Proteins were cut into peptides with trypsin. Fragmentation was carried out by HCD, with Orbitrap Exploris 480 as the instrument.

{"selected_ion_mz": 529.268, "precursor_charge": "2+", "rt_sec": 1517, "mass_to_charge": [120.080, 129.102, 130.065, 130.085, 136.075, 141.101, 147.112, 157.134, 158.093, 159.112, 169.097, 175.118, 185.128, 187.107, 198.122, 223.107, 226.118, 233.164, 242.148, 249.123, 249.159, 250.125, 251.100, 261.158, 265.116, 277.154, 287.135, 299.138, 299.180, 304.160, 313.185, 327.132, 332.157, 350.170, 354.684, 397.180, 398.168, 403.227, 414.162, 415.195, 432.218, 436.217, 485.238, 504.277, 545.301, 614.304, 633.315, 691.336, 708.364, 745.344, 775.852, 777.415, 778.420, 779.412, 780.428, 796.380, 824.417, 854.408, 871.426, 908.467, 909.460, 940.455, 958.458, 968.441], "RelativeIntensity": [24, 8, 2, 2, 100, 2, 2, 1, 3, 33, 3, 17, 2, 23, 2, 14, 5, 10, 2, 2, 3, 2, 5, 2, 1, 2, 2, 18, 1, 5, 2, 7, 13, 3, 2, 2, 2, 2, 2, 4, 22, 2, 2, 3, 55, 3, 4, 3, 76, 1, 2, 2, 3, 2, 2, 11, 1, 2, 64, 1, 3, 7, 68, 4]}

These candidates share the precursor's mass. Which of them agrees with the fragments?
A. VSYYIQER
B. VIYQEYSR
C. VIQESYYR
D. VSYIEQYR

A - VSYYIQER.

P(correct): 0.99
Annotation: 136.075 = immonium Y, 158.093 = y1-NH3, 159.112 = a2, 169.097 = b2-H2O, 175.118 = y1, 187.107 = b2, 223.107 = internal SY-CO, 242.148 = internal IQ, 249.159 = internal YI-CO, 251.100 = internal SY, 277.154 = internal YI, 287.135 = y2-NH3, 299.138 = internal YY-CO, 304.160 = y2, 327.132 = internal YY, 332.157 = b3-H2O, 350.170 = b3, 354.684 = y5(2+), 414.162 = internal SYY, 415.195 = y3-NH3, 432.218 = y3, 436.217 = y6(2+), 545.301 = y4, 691.336 = y5-NH3, 708.364 = y5, 854.408 = y6-NH3, 871.426 = y6, 940.455 = y7-H2O, 958.458 = y7